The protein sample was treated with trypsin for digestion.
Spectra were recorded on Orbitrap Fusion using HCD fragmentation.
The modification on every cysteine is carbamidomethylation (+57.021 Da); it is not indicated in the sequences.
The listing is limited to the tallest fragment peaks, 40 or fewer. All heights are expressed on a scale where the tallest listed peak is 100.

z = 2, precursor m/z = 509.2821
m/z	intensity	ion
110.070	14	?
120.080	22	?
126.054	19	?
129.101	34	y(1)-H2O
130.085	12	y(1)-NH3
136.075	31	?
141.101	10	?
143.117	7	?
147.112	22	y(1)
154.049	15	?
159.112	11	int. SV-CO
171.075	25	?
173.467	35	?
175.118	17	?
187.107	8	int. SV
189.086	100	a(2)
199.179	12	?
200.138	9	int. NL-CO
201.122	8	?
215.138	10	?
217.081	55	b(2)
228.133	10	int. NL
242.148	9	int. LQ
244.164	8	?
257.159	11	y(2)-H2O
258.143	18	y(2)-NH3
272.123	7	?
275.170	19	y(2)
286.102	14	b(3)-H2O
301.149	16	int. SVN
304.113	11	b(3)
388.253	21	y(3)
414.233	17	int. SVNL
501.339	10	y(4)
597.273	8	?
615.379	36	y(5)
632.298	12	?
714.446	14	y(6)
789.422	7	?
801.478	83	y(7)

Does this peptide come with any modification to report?
None.

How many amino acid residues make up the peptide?
9 residues long.

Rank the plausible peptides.
SESVNLLQK - 0.99